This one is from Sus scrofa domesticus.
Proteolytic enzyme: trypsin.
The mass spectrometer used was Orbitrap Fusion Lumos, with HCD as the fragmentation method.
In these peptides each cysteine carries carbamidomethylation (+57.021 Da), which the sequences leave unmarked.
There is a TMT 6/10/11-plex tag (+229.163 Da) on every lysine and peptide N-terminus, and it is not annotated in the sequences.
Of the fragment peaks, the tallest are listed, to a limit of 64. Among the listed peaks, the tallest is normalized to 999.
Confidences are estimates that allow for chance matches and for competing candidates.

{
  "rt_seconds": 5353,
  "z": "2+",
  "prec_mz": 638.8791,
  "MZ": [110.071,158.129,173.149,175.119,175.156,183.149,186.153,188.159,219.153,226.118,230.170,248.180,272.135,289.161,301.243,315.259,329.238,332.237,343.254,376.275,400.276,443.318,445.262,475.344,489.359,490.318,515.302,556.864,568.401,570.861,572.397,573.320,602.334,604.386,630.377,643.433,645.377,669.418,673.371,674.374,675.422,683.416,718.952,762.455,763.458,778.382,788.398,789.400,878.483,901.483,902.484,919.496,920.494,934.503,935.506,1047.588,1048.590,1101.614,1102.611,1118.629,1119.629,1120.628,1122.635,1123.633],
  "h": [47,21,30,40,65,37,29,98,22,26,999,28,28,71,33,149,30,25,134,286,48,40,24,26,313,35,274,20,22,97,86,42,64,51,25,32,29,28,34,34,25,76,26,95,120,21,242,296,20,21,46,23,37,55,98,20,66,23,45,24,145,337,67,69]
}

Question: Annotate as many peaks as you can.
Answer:
ion	m/z
y(1)	376.275
y(2)	489.359
y(3)	604.386
y(4)	675.422
y(5)	762.455
y(7)	934.503
b(1)	343.254
b(2)	400.276
b(3)	515.302
b(4)	602.334
b(5)	673.371
b(6)	788.398
b(7)	901.483
a(1)	315.259
a(5)	645.377
intact tag	230.170

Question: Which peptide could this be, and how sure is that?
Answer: LGDSADLK [confident]